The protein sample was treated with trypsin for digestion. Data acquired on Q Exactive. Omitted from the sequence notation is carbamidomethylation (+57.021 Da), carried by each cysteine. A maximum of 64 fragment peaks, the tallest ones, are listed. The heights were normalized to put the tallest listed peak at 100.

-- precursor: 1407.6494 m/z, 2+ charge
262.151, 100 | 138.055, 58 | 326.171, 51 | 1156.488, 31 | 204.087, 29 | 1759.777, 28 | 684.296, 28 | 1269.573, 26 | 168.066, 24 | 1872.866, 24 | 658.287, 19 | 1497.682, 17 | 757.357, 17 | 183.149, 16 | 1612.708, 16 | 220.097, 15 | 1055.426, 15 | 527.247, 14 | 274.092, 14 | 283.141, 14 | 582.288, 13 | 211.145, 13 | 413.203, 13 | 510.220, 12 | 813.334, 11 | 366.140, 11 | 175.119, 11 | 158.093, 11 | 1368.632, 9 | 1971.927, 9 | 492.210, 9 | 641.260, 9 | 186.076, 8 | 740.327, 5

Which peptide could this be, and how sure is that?
NAPLDSNMVIFDEVITNQEGSYDSR (almost certain, 99%)

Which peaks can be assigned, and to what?
y1 at 175.12 | y2 at 262.15 | y6 at 684.30 | y7 at 813.33 | y10 at 1156.49 | y11 at 1269.57 | y12 at 1368.63 | y13 at 1497.68 | y14 at 1612.71 | y15 at 1759.78 | y16 at 1872.87 | y17 at 1971.93 | b3 at 283.14 | a2 at 158.09 | internal PL-CO at 183.15 | internal PL at 211.15 | internal PLD at 326.17 | internal PLDS at 413.20 | internal PLDSN at 527.25 | internal PLDSNM at 658.29

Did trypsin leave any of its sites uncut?
None.

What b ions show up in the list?
b3.